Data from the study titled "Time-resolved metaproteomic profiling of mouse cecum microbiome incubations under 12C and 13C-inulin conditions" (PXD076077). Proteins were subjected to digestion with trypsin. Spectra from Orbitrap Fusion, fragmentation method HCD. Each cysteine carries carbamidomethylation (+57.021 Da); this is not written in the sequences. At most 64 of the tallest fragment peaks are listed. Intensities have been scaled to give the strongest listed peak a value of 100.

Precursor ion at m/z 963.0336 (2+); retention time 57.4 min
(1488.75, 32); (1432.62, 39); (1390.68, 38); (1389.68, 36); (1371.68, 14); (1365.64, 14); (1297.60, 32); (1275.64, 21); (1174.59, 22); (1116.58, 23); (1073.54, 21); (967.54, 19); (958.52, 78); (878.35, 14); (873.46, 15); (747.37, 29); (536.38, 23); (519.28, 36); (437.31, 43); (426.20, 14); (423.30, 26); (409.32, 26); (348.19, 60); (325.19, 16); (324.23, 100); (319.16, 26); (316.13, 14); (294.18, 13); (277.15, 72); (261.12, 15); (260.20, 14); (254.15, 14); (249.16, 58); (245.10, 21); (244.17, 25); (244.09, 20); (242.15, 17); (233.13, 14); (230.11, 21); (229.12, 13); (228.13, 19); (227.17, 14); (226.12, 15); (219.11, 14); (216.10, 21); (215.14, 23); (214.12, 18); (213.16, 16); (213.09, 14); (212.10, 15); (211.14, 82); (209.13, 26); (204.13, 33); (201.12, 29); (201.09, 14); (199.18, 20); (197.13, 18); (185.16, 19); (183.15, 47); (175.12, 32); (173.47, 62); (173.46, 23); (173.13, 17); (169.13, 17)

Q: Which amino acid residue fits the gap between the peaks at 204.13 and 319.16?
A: Here the gap is 115.03, a match for aspartate (D) with its residue mass of 115.03.

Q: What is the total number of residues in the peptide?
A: Residue count: 19.

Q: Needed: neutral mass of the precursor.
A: Mass (neutral) 1924.053 Da, computed as (m/z − 1.00728) × 2.

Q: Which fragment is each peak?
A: 204.13 is y2, 319.16 is y3, 519.28 is y5, 958.52 is y10, 1073.54 is y11, 1174.59 is y12, 1275.64 is y13, 1389.68 is y14, 1488.75 is y15, 211.14 is b2, 324.23 is b3, 437.31 is b4, 536.38 is b5, 967.54 is b9, 1371.68 is y14-H2O, 183.15 is a2, 409.32 is a4, 423.30 is PIIV internal, 1390.68 is y14 13C

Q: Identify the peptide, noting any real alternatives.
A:
#1 LPIIVNTTDPAATVTVDGK	99%

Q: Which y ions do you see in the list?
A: y2, y3, y5, y10, y11, y12, y13, y14 and y15.

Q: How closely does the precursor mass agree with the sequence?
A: Using the theoretical m/z of 963.0331, one obtains an error of +0.5 ppm.

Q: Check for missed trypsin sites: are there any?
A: None.

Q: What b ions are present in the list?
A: b2, b3, b4, b5 and b9.